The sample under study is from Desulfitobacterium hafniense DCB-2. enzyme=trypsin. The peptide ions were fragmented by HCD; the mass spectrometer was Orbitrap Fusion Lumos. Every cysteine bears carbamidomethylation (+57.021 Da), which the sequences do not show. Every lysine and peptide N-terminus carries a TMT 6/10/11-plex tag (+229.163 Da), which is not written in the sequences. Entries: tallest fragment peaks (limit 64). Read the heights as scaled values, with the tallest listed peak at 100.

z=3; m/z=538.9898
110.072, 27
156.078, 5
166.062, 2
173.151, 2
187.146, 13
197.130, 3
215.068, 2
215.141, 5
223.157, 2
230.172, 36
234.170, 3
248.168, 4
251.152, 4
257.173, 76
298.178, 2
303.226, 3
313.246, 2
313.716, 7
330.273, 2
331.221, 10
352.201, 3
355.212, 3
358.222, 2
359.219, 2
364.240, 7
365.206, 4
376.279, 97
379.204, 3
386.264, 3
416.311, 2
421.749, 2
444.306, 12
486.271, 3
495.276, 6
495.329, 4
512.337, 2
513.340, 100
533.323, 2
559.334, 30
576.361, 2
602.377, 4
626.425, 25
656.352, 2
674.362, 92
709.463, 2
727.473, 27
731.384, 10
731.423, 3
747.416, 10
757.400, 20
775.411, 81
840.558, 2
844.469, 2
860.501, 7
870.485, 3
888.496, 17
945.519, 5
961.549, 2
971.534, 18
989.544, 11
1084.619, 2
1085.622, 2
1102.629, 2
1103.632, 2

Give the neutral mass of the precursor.
In daltons, 1613.948, from (m/z − 1.00728) × 3.

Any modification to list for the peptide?
No, there is none to report.

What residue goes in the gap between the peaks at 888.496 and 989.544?
The spacing comes out at 101.048. That corresponds to threonine (T), residue mass 101.048.

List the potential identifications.
TLDDTITLHK - 99%

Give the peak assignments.
  376.28 y1
  513.34 y2
  257.17 y2++
  626.43 y3
  313.72 y3++
  727.47 y4
  364.24 y4++
  840.56 y5
  331.22 b1
  444.31 b2
  559.33 b3
  674.36 b4
  775.41 b5
  888.50 b6
  989.54 b7
  1102.63 b8
  495.33 y2-H2O
  709.46 y4-H2O
  656.35 b4-H2O
  757.40 b5-H2O
  870.49 b6-H2O
  971.53 b7-H2O
  1084.62 b8-H2O
  303.23 a1
  416.31 a2
  747.42 a5
  860.50 a6
  961.55 a7
  187.15 int TI-CO
  197.13 int TI-H2O
  215.14 int TI
  223.16 int LH-CO
  251.15 int LH
  352.20 int TLH
  110.07 imm H
  230.17 tag ion
  1085.62 b8-H2O isotope
  1103.63 b8 isotope

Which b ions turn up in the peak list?
b1, b2, b3, b4, b5, b6, b7 and b8.

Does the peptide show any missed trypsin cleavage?
Zero.

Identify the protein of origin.
Restriction modification system DNA specificity domain protein (Dhaf_3953, B8FSH8), residues 182 to 191 (other genes whose proteins hold it: 1).